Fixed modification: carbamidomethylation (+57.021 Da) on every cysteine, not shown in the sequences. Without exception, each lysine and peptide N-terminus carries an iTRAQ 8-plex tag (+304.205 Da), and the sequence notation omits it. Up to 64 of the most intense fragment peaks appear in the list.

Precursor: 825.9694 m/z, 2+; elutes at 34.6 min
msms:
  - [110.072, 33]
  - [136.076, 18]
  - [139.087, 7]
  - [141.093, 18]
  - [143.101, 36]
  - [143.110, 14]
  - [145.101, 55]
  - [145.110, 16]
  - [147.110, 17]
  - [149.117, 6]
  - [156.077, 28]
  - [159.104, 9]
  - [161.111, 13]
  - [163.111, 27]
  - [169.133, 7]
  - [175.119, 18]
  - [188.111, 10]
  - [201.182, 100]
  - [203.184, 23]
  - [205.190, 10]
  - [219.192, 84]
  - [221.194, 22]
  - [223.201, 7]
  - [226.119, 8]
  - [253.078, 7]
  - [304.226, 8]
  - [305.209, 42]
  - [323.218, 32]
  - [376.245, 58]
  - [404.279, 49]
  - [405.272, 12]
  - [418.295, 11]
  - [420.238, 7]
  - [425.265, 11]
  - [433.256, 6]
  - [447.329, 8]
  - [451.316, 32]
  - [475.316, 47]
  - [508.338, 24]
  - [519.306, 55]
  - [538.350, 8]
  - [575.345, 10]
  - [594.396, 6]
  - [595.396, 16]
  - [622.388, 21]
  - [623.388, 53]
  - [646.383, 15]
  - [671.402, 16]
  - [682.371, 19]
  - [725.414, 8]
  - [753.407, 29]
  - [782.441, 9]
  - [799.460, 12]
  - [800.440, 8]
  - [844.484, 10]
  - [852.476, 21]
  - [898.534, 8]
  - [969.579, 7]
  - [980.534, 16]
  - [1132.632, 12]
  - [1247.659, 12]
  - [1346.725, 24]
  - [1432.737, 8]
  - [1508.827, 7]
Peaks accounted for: 451.316 y1 +K | 508.338 y2 +G | 671.402 y3 +Y | 799.460 y4 +Q | 898.534 y5 +V | 969.579 y6 +A | 1132.632 y7 +Y | 1247.659 y8 +D | 404.279 b1 +V | 519.306 b2 +D | 682.371 b3 +Y | 753.407 b4 +A | 852.476 b5 +V | 980.534 b6 +Q | 782.441 y4-NH3 | 725.414 a4 | 136.076 immonium Y
Top hit: VDYAVQYGK (confidence 99%)
Modifications: only the fixed ones
Monoisotopic mass: 1649.9238 Da
Mass error: +0.3 ppm
Backbone bonds with an ion: 8 of 8
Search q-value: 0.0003
Residues the ladder does not order: none

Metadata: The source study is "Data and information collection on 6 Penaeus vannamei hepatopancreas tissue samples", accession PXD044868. Sample: Penaeus vannamei. The sample: material: hepatopancreas; treatment: white spot syndrome virus infection; time: 12 h post infection. The digesting enzyme was trypsin. Source instrument: Q Exactive HF.